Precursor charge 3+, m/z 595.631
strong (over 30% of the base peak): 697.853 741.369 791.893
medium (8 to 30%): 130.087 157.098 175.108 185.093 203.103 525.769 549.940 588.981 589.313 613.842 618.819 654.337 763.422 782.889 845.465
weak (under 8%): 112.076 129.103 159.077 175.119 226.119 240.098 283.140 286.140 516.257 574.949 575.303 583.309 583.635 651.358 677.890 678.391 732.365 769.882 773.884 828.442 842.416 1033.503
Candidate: TTTSSASVTTTSNASGRR, almost certain, 99%
Modified residues: none
Formula: C68H121N25O31
Monoisotopic mass: 1783.8660 Da
Matched intensity: 63%
Backbone bonds with an ion: 9 of 17
Observed mass: 1783.871 Da
Peak labels:
- int SA, 159.077
- a2, 175.108
- y1, 175.119
- b2-H2O, 185.093
- b2, 203.103
- b3-H2O, 286.140
- y10++, 525.769
- y11++, 575.303
- y12++, 618.819
- y13++, 654.337
- y14++, 697.853
- y15-H2O++, 732.365
- y15++, 741.369
- y16-H2O++, 782.889
- y16++, 791.893
- y17++, 842.416
- y10-NH3, 1033.503

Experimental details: Sample organism: Homo sapiens. The sample: material: stimulated saliva; extract: LysC and trypsin digest; method: nano-LC C18 reversed phase, Q Exactive HF, top12 DDA HCD. Fragmentation method: HCD.